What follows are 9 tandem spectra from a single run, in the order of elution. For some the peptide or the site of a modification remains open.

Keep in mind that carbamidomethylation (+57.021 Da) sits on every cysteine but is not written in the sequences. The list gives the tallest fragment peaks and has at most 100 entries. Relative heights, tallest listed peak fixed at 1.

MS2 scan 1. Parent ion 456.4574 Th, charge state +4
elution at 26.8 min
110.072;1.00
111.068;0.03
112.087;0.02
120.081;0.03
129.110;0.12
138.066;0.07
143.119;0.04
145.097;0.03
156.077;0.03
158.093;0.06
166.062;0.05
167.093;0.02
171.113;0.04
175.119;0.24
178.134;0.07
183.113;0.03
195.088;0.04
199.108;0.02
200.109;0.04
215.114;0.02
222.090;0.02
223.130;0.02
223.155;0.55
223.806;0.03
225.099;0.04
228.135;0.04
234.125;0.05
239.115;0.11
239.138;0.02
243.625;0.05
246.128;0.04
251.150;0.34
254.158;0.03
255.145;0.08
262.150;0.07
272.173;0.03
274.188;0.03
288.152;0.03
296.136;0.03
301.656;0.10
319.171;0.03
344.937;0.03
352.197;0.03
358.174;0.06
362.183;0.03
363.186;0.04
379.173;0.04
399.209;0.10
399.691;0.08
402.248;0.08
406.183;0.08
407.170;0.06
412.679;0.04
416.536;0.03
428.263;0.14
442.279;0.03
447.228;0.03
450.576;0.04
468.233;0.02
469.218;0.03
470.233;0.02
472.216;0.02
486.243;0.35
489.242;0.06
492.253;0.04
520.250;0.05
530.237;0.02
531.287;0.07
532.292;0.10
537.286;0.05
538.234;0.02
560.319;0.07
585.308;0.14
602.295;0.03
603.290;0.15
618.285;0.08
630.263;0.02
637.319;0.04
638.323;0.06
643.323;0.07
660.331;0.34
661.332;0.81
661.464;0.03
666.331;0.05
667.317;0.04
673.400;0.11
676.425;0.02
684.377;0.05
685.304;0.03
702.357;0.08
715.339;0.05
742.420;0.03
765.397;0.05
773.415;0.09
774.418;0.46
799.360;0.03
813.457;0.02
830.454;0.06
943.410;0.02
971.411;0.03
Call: RPESCHGFHPEENAR - 95%
Fragment matches:
110.072 → immonium H
112.087 → immonium R-NH3
120.081 → immonium F
158.093 → y1-NH3
175.119 → y1
254.158 → b2
358.174 → y6^2+
412.679 → b7^2+
470.233 → b4
472.216 → y4-NH3
489.242 → y4
618.285 → y5
630.263 → b5
715.339 → y6
971.411 → b8

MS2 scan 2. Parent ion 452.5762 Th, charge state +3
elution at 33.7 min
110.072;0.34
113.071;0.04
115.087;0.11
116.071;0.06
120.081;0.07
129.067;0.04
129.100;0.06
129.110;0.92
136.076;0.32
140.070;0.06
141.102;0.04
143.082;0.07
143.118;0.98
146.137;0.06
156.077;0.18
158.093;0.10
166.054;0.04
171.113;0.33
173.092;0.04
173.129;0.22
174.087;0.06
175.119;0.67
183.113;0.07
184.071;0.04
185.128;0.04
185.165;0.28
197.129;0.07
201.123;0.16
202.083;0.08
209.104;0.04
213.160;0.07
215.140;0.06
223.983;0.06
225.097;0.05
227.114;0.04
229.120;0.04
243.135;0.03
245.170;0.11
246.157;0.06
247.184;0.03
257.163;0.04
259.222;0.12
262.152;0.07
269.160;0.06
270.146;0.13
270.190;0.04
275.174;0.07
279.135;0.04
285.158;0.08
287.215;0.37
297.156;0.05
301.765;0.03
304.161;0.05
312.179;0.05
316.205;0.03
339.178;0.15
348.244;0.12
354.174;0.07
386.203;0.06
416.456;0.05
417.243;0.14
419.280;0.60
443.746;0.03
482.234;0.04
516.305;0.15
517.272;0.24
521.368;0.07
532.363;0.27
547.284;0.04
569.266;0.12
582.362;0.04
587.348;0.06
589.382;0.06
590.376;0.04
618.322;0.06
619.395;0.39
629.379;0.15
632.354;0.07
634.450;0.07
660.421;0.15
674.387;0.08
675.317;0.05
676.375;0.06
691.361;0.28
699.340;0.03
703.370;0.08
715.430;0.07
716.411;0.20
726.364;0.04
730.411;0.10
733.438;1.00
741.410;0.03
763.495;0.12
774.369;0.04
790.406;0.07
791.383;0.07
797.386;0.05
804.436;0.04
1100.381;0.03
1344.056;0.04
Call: unassigned

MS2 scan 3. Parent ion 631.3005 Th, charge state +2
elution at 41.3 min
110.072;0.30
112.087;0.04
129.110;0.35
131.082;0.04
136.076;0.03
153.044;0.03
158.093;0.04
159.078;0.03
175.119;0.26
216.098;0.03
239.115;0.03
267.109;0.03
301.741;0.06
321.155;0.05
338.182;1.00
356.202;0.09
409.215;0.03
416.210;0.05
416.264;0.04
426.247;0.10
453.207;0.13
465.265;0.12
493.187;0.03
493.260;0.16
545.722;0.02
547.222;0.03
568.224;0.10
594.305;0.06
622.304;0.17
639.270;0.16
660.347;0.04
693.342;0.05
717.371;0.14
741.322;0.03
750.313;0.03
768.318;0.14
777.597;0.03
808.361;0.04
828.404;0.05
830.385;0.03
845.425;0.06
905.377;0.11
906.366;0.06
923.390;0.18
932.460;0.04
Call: TGGGGSQGSFPGPR - 98%
Fragment matches:
112.087 → immonium R-NH3
131.082 → a2
158.093 → y1-NH3
159.078 → b2
175.119 → y1
216.098 → b3
409.215 → y4-NH3
426.247 → y4
622.304 → parent-H2O^2+
660.347 → y6
717.371 → y7
828.404 → y8-NH3
845.425 → y8
932.460 → y9

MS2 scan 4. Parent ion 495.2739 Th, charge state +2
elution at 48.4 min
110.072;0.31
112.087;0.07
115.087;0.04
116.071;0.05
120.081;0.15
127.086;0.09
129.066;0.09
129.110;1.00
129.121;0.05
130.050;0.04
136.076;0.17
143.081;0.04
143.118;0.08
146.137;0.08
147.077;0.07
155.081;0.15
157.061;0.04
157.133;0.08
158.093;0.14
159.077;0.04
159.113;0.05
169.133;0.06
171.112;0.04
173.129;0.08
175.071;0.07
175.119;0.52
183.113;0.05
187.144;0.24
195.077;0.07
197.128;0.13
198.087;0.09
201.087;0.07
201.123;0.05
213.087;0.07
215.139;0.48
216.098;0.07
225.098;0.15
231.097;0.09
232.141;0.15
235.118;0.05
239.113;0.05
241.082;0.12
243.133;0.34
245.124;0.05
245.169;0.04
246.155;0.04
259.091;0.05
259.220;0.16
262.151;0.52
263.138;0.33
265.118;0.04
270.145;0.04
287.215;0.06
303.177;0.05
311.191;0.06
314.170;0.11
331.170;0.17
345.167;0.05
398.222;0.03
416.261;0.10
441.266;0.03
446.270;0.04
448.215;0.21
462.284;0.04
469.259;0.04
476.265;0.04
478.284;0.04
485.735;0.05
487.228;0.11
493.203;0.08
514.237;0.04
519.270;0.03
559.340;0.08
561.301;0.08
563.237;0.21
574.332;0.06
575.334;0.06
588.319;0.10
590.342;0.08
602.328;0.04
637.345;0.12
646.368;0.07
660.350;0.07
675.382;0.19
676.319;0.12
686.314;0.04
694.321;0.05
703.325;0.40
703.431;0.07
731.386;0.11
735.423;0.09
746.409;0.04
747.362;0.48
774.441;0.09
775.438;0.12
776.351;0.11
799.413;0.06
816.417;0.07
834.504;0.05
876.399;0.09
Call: NTVTQALSR - 85%
Fragment matches:
112.087 → immonium R-NH3
158.093 → y1-NH3
175.119 → y1
198.087 → b2-H2O
216.098 → b2
245.124 → y2-NH3
262.151 → y2
446.270 → y4
574.332 → y5
675.382 → y6
774.441 → y7

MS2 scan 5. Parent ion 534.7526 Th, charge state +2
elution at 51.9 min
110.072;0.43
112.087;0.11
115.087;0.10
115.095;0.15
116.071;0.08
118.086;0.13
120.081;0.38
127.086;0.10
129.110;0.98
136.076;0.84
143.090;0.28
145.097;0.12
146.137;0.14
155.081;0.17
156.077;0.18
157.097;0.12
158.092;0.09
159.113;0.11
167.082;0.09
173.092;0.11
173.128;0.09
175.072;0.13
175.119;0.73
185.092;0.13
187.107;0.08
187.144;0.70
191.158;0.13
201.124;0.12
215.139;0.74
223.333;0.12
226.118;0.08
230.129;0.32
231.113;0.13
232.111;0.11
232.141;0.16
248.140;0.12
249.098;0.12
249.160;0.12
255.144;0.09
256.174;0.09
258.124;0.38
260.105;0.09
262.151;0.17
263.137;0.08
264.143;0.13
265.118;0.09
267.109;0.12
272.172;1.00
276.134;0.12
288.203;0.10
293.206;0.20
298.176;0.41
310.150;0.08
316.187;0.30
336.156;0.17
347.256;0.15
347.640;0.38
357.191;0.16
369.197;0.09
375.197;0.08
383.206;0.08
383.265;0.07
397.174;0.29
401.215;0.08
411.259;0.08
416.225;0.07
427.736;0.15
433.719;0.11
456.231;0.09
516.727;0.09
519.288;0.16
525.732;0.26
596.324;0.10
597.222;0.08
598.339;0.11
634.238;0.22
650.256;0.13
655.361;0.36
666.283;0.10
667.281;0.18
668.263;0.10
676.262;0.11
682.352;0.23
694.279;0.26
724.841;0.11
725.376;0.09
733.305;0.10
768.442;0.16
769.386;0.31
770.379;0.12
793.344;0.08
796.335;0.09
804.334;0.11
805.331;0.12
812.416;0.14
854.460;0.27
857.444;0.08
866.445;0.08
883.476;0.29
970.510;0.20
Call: DSPSYGSLSR - 95%
Fragment matches:
112.087 → immonium R-NH3
136.076 → immonium Y
158.092 → y1-NH3
175.072 → a2
175.119 → y1
262.151 → y2
433.719 → y8^2+
519.288 → y5
676.262 → b7-H2O
682.352 → y6
769.386 → y7
866.445 → y8

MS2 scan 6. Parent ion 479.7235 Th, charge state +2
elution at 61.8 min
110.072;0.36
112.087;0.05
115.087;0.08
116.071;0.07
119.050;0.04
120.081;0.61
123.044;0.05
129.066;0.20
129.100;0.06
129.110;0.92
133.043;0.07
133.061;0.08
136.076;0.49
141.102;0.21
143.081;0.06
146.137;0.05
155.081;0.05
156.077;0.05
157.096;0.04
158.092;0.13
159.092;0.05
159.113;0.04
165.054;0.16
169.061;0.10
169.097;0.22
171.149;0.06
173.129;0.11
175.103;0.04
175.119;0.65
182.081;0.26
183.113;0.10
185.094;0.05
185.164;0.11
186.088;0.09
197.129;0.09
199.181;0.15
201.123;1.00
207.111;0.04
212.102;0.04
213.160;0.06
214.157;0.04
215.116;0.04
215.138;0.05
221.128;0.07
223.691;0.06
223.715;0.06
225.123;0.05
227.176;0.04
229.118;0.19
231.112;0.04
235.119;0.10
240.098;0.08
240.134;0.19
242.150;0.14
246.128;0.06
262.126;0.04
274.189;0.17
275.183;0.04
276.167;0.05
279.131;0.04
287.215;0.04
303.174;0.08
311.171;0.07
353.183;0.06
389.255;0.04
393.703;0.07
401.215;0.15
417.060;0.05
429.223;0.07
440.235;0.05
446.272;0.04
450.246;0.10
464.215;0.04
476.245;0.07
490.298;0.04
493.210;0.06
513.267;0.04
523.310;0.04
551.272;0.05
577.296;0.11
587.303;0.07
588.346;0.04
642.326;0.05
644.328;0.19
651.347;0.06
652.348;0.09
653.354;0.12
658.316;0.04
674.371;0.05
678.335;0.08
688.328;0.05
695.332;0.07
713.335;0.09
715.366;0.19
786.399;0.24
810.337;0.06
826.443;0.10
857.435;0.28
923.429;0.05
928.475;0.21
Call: unknown
Some peaks fit a peptide that may have been co-isolated: DLGQPAAAAGHFQR (3+, m/z 480.25): y1 175.119, b2 229.118, y3 450.246, y4 587.303, y5 644.328, y6 715.366, y7 786.399, y8 857.435, y9 928.475

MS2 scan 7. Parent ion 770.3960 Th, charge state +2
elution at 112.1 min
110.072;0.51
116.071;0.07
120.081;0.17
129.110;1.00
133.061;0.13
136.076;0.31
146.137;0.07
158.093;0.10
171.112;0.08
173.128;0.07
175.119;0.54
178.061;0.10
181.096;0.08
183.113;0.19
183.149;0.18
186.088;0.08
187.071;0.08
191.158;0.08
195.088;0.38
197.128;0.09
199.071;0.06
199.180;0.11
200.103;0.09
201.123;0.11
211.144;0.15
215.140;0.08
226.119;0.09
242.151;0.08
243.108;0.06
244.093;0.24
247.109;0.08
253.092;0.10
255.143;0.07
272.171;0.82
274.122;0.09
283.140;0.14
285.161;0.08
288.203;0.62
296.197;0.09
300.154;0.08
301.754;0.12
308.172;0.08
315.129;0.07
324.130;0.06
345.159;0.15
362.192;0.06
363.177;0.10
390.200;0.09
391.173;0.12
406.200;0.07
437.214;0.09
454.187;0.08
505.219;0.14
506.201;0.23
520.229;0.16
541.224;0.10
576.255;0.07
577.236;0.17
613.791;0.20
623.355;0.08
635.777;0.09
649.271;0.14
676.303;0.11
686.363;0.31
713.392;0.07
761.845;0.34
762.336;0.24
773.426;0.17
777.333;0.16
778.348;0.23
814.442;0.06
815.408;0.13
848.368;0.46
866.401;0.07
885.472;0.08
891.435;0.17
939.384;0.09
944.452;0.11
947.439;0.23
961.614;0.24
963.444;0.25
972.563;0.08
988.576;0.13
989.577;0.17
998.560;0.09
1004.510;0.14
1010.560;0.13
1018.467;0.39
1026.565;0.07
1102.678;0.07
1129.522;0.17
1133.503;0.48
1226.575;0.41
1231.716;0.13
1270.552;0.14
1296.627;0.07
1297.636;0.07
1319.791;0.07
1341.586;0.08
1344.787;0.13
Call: VTLPGQEEPWDIR - 95%
Fragment matches:
158.093 → y1-NH3
173.128 → a2
175.119 → y1
183.113 → b2-H2O
201.123 → b2
288.203 → y2
296.197 → b3-H2O
613.791 → y10^2+
686.363 → y5
815.408 → y6
944.452 → y7
1129.522 → y9
1226.575 → y10

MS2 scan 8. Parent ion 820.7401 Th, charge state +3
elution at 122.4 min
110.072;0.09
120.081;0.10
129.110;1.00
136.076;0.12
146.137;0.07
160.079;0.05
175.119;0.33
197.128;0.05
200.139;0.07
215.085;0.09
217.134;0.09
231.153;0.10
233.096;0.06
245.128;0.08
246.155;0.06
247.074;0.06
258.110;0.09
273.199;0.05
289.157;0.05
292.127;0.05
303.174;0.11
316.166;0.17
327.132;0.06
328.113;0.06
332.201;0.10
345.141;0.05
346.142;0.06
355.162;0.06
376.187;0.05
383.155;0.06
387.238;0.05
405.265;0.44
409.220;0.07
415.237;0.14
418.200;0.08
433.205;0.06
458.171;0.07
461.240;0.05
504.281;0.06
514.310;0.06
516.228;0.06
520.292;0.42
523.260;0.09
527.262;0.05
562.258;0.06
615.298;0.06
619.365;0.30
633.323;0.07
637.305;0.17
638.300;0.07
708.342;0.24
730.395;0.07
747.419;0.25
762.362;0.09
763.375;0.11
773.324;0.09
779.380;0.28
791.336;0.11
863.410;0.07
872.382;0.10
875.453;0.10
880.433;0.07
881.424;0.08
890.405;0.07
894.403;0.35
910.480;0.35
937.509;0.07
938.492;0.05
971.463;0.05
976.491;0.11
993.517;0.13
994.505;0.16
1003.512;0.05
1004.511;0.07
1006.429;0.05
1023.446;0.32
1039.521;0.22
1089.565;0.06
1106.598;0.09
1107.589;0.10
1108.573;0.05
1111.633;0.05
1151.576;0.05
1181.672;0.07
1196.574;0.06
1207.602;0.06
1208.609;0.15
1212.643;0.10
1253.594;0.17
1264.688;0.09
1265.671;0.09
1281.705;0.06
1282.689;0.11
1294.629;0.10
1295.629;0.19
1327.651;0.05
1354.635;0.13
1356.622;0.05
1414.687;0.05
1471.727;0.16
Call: unknown

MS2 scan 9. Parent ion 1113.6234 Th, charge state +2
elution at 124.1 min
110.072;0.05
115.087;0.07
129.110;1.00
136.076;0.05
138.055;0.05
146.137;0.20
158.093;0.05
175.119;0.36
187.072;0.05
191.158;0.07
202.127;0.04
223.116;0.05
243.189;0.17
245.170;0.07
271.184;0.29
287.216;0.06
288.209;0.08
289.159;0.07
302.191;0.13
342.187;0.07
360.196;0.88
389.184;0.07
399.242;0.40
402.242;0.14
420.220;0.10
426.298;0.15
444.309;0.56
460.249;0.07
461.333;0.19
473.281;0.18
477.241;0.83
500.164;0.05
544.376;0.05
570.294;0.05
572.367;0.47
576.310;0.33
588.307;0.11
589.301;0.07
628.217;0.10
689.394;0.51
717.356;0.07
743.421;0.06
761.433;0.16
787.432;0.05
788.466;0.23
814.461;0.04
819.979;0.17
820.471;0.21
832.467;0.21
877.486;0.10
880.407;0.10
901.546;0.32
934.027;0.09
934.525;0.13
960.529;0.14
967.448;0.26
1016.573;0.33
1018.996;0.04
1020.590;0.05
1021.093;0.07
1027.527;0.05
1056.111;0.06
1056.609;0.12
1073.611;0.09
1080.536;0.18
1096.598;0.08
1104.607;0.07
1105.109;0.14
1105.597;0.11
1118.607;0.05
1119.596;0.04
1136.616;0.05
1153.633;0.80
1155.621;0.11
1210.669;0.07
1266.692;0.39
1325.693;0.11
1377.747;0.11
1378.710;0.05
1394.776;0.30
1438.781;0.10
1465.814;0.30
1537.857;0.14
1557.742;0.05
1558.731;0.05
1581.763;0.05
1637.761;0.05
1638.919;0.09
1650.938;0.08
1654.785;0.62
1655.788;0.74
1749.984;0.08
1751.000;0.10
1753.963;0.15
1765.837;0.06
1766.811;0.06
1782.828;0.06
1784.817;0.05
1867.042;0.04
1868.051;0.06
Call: unassigned

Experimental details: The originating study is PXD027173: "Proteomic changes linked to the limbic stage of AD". Source organism: Homo sapiens. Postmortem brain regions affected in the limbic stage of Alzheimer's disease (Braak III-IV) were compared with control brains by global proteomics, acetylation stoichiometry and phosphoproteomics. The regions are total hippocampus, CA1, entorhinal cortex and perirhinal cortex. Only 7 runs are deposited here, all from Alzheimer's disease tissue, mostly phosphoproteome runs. Proteolysis was carried out with trypsin. The peptide ions were fragmented by HCD; the mass spectrometer was Q Exactive HF.